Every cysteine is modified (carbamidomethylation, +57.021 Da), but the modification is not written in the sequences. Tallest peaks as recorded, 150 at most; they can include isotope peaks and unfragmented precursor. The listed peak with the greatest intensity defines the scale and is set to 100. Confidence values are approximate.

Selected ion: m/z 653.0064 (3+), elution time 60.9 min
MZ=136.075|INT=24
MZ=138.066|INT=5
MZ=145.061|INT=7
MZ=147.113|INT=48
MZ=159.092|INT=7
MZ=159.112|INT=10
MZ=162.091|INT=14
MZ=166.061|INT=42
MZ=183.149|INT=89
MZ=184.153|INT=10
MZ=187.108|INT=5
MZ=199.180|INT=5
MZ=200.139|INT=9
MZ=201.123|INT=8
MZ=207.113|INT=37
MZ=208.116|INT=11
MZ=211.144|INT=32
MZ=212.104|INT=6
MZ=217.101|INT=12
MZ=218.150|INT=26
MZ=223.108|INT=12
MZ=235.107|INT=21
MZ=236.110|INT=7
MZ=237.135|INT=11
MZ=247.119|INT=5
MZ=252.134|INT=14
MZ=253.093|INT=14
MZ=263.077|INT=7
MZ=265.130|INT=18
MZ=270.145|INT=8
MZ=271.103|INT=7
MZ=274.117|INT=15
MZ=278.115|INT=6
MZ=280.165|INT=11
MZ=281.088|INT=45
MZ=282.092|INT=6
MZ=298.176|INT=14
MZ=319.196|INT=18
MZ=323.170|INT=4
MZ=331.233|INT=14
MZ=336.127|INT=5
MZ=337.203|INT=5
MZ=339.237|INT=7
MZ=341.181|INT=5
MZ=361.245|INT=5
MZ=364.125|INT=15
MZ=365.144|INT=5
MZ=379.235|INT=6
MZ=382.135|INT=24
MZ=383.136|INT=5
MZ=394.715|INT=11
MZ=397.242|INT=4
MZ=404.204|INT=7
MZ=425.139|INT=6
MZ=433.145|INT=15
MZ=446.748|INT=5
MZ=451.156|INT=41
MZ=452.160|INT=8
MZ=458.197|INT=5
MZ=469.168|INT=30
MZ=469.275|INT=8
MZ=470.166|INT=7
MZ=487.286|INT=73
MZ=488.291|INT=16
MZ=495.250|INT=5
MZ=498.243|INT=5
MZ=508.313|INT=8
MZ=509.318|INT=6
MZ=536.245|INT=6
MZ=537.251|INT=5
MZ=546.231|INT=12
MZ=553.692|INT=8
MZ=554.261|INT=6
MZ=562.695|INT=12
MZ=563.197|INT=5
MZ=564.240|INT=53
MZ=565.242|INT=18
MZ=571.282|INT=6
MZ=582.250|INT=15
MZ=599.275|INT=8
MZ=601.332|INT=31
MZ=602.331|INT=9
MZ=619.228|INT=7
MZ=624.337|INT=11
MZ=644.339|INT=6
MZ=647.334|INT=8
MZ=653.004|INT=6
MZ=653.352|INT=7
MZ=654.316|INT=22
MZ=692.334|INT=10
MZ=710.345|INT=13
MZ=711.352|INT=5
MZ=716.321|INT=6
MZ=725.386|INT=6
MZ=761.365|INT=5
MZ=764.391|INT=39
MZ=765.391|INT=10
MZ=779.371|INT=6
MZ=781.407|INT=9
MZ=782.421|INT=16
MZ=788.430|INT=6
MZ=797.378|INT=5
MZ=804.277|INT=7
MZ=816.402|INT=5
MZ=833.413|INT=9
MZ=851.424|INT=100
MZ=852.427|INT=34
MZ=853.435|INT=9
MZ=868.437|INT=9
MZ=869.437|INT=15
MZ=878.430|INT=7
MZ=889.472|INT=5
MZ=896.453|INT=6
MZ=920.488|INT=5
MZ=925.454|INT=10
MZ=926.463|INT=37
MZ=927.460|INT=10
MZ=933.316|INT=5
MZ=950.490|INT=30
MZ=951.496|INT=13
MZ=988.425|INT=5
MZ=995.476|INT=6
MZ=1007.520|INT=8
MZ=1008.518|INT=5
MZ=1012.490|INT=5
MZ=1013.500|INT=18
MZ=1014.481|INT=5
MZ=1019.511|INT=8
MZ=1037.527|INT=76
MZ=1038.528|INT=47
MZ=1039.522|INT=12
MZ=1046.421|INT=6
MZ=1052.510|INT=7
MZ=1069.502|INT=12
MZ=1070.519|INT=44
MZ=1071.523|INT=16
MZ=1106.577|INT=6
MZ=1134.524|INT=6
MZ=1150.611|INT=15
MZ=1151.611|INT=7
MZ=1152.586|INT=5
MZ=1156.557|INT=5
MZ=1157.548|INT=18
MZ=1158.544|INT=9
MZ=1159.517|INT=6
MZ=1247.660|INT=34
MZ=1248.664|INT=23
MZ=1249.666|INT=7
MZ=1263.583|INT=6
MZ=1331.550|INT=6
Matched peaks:
ion	m/z
y1	147.113
y2	218.150
y3	319.196
y5	487.286
y6	601.332
y7	764.391
y8	851.424
y9	950.490
y10	1037.527
y11	1150.611
y12	1247.660
y12(2+)	624.337
b1	166.061
b2	281.088
b3	382.135
b4	469.168
b5	582.250
b6	710.345
b7(2+)	404.204
b8	920.488
b9	1007.520
b10	1106.577
y2-H2O	200.139
y2-NH3	201.123
y4-NH3(2+)	187.108
y5-H2O	469.275
y8-H2O	833.413
y10-H2O	1019.511
b2-H2O	263.077
b3-H2O	364.125
b4-H2O	451.156
b5-H2O	564.240
b6-H2O	692.334
a1	138.066
a2	253.093
a5	554.261
precursor-NH3(3+)	647.334
precursor(3+)	653.004
internal PI-CO	183.149
internal PI	211.144
internal NP	212.104
internal PAT-H2O	252.134
internal PAT	270.145
internal YN	278.115
internal PIS-H2O	280.165
internal PIS	298.176
internal LKP	339.237
internal PATA	341.181
internal SYN	365.144
internal PISV	397.242
immonium Y	136.075
internal PI-CO isotope	184.153
b2 isotope	282.092
b3 isotope	383.136
b4-H2O isotope	452.160
y5 isotope	488.291
b5-H2O isotope	565.242
y6 isotope	602.331
b6 isotope	711.352
y7 isotope	765.391
y8 isotope	852.427
y8 2nd isotope	853.435
y9 isotope	951.496
b9 isotope	1008.518
y10 isotope	1038.528
y11 isotope	1151.611
y12 isotope	1248.664
y12 2nd isotope	1249.666
Call: [+27.9949]-HDTSLKPISVSYNPATAK
How sure: fairly confident, 90%
Calculated mass: 1955.9953 Da; Error: +1.1 ppm; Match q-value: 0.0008; Species: Homo sapiens; Observed mass: 1955.997 Da

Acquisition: The analysed material came from Homo sapiens. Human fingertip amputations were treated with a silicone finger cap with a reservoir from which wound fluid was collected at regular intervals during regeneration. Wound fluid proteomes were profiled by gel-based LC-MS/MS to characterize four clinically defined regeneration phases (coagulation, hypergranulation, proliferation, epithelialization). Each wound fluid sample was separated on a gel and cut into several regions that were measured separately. Conditions of this sample: material: wound fluid; clinical group: fingertip amputation wound; treatment: silicone finger cap. The peptides result from digestion with trypsin. These spectra were measured on Q Exactive HF.